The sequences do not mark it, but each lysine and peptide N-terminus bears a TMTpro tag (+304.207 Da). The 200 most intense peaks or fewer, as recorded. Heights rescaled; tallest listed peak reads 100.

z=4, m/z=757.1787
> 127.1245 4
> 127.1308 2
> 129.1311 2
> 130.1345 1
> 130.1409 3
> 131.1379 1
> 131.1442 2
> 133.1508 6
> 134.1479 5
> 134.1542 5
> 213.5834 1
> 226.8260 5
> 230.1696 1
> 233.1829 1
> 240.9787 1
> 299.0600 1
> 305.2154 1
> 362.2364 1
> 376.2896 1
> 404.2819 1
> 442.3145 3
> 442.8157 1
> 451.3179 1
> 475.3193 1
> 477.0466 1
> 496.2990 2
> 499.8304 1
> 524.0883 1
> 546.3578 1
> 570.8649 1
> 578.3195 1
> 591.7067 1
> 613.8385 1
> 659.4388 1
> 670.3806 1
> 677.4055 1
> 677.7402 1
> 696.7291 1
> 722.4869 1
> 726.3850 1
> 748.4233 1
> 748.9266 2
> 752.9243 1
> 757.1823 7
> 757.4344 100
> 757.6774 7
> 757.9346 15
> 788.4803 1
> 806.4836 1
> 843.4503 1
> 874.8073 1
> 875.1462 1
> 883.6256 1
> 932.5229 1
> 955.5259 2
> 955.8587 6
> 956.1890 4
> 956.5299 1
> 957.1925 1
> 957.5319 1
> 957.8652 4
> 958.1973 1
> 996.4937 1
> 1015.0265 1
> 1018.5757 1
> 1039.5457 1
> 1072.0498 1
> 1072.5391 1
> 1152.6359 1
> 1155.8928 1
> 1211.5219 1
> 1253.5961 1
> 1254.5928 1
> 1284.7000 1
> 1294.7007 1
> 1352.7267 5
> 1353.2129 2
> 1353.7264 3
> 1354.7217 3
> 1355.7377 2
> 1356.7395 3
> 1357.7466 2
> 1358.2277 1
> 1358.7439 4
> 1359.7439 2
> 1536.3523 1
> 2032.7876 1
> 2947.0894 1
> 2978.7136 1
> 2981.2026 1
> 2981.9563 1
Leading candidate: VYGGEADAADKAEAAN[Deamidated]KK
Probability correct: 0.90
Competing matches: -
Modifications: deamidation on N16 | Precursor mass error: -0.6 ppm | Explained intensity: 22% | Bond coverage: 8 of 17
Peak identities:
| m/z | ion |
|---|---|
| 127.1245 | reporter |
| 127.1308 | reporter |
| 129.1311 | reporter |
| 130.1345 | reporter |
| 130.1409 | reporter |
| 131.1379 | reporter |
| 131.1442 | reporter |
| 133.1508 | reporter |
| 134.1479 | reporter |
| 134.1542 | reporter |
| 305.2154 | intact tag |
| 376.2896 | a1 |
| 404.2819 | b1 |
| 442.3145 | y2(2+) |
| 442.8157 | y2(2+) 13C |
| 451.3179 | y1 |
| 499.8304 | y3(2+) |
| 570.8649 | y5(2+) |
| 591.7067 | y8(3+) |
| 677.4055 | y11(3+) |
| 677.7402 | y11(3+) 13C |
| 752.9243 | precursor-17(4+) |
| 757.1823 | precursor(4+) |
| 843.4503 | b11(2+) |
| 874.8073 | y17(3+) |
| 875.1462 | y17(3+) 13C |
| 883.6256 | y2 |
| 996.4937 | b7 |
| 1072.0498 | b16(2+) |
| 1253.5961 | b10 |
| 1254.5928 | b10 13C |

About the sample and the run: Digestion was done with trypsin. Acquired on Orbitrap Fusion Lumos.